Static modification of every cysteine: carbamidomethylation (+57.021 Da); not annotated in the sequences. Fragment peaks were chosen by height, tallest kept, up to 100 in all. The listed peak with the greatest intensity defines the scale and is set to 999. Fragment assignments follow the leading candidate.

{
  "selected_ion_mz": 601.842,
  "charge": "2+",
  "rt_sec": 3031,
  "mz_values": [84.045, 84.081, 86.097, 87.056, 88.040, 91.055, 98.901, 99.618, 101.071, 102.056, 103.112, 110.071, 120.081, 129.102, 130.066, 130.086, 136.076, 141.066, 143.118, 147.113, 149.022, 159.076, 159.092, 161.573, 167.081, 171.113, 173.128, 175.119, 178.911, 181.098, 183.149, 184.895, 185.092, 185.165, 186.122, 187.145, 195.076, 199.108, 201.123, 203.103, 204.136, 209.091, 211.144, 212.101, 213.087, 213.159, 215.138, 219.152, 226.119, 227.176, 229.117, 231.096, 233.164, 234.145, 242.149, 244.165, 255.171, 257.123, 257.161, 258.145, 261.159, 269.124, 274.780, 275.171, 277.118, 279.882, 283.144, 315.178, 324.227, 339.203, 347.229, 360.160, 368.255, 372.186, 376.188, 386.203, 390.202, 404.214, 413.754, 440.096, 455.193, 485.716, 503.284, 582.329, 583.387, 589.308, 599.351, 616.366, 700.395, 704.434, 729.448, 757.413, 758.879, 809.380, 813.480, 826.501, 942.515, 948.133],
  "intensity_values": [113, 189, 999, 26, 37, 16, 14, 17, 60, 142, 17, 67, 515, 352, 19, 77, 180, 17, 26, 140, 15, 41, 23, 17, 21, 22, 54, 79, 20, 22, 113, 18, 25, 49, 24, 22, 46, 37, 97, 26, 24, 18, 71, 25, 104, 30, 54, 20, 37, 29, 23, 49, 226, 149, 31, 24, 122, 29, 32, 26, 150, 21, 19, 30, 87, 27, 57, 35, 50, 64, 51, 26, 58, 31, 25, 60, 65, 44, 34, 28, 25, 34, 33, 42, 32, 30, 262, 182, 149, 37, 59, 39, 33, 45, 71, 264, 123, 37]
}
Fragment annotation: 84.045 -> imm E-H2O, 84.081 -> imm K-NH3, 86.097 -> imm L/I, 87.056 -> imm N, 101.071 -> imm Q, 102.056 -> imm E, 120.081 -> imm F, 129.102 -> y1-H2O+, 130.086 -> y1-NH3+, 147.113 -> y1+, 233.164 -> a2+, 261.159 -> b2+, 339.203 -> internal PLQ, 372.186 -> b3-H2O+, 390.202 -> b3+, 503.284 -> b4+, 582.329 -> y5-NH3+, 599.351 -> y5+, 700.395 -> y6+, 813.480 -> y7+, 942.515 -> b8+
Proposed sequence: IFEITPLQNK [high]
PTMs: none; Calculated mass: 1201.6707 Da; Share of listed intensity explained: 52%; Backbone bonds with an ion: 6 of 9; Protein match: tRNA(adenine(34)) deaminase (CAALFM_C201510CA, A0A1D8PGE9); Stretches of unproven order: I1-F2, P6-Q8

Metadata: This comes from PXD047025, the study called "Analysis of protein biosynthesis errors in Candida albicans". The biological material was derived from Candida albicans. Digestion: trypsin. Instrument for these spectra: Q Exactive.